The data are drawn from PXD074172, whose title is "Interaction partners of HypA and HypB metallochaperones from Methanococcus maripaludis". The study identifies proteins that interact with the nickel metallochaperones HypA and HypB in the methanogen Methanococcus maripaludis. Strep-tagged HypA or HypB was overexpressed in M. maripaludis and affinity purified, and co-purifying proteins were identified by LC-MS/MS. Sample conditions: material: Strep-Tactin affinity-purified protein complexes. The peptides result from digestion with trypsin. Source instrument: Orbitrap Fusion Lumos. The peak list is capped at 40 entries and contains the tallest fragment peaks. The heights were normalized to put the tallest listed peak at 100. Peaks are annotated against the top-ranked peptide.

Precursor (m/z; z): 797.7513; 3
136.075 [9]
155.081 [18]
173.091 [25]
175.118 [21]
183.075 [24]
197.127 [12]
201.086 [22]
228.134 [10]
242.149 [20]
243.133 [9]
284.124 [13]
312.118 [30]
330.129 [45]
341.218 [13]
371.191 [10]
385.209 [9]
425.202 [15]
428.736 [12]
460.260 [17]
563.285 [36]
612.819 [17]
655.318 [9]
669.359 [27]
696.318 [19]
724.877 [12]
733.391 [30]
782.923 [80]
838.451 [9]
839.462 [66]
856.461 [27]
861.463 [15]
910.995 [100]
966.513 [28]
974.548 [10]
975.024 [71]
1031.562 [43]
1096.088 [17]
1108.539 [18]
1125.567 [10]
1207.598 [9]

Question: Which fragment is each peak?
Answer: 155.081 = int(GP) | 173.091 = a2 | 175.118 = y1 | 183.075 = b2-H2O | 201.086 = b2 | 228.134 = int(VQ) | 242.149 = int(LQ) | 243.133 = int(EL) | 284.124 = int(PDA) | 312.118 = b3-H2O | 330.129 = b3 | 341.218 = int(IVQ) | 371.191 = int(ELQ) | 385.209 = int(LQE(me)) | 425.202 = b4-H2O | 428.736 = y7++ | 460.260 = y3 | 563.285 = y10++ | 612.819 = y11++ | 655.318 = y5-NH3 | 669.359 = y12++ | 696.318 = b6-H2O | 724.877 = y13-NH3++ | 733.391 = y13++ | 782.923 = y14++ | 838.451 = y7-H2O | 839.462 = y15++ | 856.461 = y7 | 910.995 = y16++ | 966.513 = y17-NH3++ | 975.024 = y17++ | 1031.562 = y18++ | 1096.088 = y19++ | 1108.539 = y10-NH3 | 1125.567 = y10 | 1207.598 = y11-NH3

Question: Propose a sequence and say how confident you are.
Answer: EAELQE(me)IVQLVGPDALPDRER
Certainty: 90%

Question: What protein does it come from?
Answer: A-type ATP synthase subunit A (atpA, Q6LYE7), residues 467 to 487.

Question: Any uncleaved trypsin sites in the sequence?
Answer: Yes, 1; the enzyme did not cut after R19.

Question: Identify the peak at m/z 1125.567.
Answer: m/z 1125.567 is due to y10, that is, the last 10 residues (GPDALPDRER), charge 1+.

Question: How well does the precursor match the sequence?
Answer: Taking 797.7553 as the calculated m/z, the error equals -5.0 ppm.